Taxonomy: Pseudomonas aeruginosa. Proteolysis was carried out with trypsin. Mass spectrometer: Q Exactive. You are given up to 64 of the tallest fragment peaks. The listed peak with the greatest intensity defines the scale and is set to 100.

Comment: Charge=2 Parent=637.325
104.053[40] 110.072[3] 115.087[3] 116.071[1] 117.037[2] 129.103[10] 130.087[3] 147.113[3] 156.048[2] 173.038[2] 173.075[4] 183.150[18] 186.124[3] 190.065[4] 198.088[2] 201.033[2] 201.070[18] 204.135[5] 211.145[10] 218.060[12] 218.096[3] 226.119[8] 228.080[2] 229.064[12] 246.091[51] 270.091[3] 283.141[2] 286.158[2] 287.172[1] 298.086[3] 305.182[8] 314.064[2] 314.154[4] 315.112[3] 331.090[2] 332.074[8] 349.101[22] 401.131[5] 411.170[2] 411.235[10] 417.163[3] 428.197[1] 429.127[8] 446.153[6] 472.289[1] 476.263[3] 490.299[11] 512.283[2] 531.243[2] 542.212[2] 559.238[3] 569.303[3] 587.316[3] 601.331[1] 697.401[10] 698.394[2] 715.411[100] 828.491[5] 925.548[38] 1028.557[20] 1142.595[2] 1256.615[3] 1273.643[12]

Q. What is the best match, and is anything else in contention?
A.
#1 MNCPLPQGKTGK (prob. 0.99)

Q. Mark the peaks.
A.
| m/z | ion |
|---|---|
| 715.411 | y7 |
| 246.091 | b2 |
| 104.053 | imm(M) |
| 925.548 | y9 |
| 349.101 | b3 |
| 1028.557 | y10 |
| 201.070 | internal CP |
| 183.150 | internal PL-CO |
| 1273.643 | parent |
| 218.060 | internal NC |
| 229.064 | b2-NH3 |
| 490.299 | y5 |
| 697.401 | y7-H2O |
| 411.235 | internal PQGK |
| 129.103 | y1-H2O |
| 211.145 | internal PL |
| 305.182 | y3 |
| 332.074 | b3-NH3 |
| 226.119 | internal PQ |
| 429.127 | b4-NH3 |
| 446.153 | b4 |
| 204.135 | y2 |
| 828.491 | y8 |
| 314.154 | internal CPL |
| 190.065 | internal NC-CO |
| 173.075 | internal CP-CO |
| 147.113 | y1 |
| 218.096 | a2 |
| 569.303 | internal PQGKTG |
| 559.238 | b5 |
| 315.112 | internal NCP |
| 130.087 | y1-NH3 |
| 186.124 | y2-H2O |
| 531.243 | a5 |
| 283.141 | internal PQG |
| 512.283 | internal PQGKT |
| 331.090 | b3-H2O |
| 1142.595 | y11 |
| 542.212 | b5-NH3 |
| 228.080 | b2-H2O |
| 601.331 | y6-NH3 |
| 287.172 | y3-H2O |
| 472.289 | y5-H2O |
| 428.197 | internal NCPL |

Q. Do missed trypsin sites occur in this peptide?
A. 1 (after K9).